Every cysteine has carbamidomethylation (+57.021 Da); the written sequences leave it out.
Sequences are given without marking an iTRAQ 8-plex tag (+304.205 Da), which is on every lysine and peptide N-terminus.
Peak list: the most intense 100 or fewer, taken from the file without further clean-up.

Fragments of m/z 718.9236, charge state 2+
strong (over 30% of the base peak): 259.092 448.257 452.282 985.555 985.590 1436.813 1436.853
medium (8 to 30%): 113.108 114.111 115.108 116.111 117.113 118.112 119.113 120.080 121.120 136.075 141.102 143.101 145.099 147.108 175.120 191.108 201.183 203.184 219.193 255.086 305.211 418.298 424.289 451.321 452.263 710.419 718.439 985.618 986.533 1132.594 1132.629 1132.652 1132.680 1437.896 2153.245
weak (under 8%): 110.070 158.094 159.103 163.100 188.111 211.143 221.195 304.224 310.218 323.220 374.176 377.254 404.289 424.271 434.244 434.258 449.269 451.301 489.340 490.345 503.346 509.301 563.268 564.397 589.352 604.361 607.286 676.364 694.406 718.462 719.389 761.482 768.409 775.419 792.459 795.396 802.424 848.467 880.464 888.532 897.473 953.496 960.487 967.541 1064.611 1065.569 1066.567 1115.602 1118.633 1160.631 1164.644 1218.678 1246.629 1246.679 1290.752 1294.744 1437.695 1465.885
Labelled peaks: 113.108 reporter ion, 114.111 reporter ion, 115.108 reporter ion, 116.111 reporter ion, 117.113 reporter ion, 118.112 reporter ion, 119.113 reporter ion, 121.120 reporter ion, 158.094 y1-NH3, 175.120 y1, 305.211 intact tag, 424.289 a1, 448.257 y4, 452.282 b1, 563.268 y5, 676.364 y6, 710.419 prec-NH3++, 761.482 b4, 775.419 y7, 967.541 y9-H2O, 985.555 y9
Candidate sequences:
* FPLVLDSSVR (prob. 99%)
Formula: C59[13C]7H109N16[15N]O18
Precursor mass error: -1.1 ppm
Matched intensity: 31%
Cleavages seen: 6 of 9
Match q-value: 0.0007
From protein: Tyrosinase copper-binding domain-containing protein (Ahy_B10g101017, A0A444WYG1)
Order not fixed by the main ion series: P2-L3, S7-V9

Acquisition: The sample was prepared from Arachis hypogaea. Sample conditions: run type: fraction series; material: shell; extract: high-pH reversed-phase peptide fraction; itraq channels: mixed treatment conditions. The protein sample was treated with trypsin for digestion. Run on TripleTOF 5600.